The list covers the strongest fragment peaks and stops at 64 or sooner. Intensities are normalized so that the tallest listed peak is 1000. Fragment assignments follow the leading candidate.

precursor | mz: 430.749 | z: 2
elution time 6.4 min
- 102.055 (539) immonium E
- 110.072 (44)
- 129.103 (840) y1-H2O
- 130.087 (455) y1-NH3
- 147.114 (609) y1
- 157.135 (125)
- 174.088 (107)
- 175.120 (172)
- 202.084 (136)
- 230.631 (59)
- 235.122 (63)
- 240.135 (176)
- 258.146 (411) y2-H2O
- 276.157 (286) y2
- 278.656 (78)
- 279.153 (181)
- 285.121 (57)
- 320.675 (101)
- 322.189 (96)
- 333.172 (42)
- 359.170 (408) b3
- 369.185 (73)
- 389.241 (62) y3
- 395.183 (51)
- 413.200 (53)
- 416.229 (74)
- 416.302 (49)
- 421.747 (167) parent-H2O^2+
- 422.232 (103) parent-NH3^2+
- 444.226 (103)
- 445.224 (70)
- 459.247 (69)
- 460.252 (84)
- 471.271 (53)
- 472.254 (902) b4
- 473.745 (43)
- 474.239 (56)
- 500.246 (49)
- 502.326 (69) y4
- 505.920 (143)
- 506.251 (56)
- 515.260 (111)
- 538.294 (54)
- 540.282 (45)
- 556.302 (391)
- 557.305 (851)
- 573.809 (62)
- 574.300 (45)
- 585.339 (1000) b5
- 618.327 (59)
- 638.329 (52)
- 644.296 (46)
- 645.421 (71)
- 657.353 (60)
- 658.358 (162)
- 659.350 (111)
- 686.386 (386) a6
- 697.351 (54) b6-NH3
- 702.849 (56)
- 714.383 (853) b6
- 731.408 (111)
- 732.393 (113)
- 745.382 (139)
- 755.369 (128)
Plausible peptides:
* RSDLIEK | highly likely
Calculated monoisotopic mass: 859.4763 Da | Matched intensity: 58% | Bond coverage: 4 of 6 | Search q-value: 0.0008 | Neutral mass: 859.483 Da | Residues whose order the peaks leave open: R1-D3

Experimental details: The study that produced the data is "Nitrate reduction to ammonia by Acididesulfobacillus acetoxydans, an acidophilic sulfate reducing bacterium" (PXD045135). In terms of species, the sample is from Acididesulfobacillus acetoxydans. Acididesulfobacillus acetoxydans, an acidophilic sulfate reducer, was grown with nitrate or sulfate as electron acceptor to find enzymes of dissimilatory nitrate reduction to ammonium. Comparative proteomics of four biological replicates per condition was performed. Sample details: strain: DSM 29876; material: cells; medium: anoxic basal medium with glycerol and yeast extract; time: mid-exponential phase; treatment: nitrate as electron acceptor (20 mM nitrate). The digestion used trypsin. MS2 spectra: HCD, acquired on Orbitrap Exploris 480.